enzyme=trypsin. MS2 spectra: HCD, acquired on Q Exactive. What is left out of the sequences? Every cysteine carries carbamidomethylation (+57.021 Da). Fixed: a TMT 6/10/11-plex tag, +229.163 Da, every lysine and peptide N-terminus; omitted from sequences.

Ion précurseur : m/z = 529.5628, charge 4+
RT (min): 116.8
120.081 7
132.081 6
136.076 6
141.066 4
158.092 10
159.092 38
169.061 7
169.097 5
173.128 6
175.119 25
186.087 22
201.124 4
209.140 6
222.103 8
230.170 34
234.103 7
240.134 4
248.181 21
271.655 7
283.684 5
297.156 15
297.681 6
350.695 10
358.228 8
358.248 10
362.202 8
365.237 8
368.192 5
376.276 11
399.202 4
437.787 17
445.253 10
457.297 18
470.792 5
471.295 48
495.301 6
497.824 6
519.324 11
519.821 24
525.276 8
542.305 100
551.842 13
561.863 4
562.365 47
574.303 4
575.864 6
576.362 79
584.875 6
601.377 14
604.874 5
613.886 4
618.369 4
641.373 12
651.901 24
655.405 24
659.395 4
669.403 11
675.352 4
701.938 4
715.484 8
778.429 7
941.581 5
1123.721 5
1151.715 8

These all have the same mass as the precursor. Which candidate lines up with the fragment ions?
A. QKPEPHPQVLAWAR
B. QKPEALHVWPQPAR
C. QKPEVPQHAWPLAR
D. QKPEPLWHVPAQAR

Answer: D
b and y ions that find a matching peak: 7 for A, 6 for B, 6 for C and 15 for D.

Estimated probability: 99%
Peak assignments: 158.092 is y1-NH3, 159.092 is imm. W, 169.097 is PA internal, 175.119 is y1, 230.170 is intact tag, 271.655 is y5++, 297.156 is PAQ internal, 358.228 is b1, 358.248 is b2++, 368.192 is PAQA internal, 445.253 is y4, 471.295 is b4++, 519.821 is b5++, 525.276 is y5-NH3, 542.305 is y5, 576.362 is b6++, 641.373 is y6, 669.403 is b7++, 715.484 is b2, 778.429 is y7, 941.581 is b4, 1123.721 is a6, 1151.715 is b6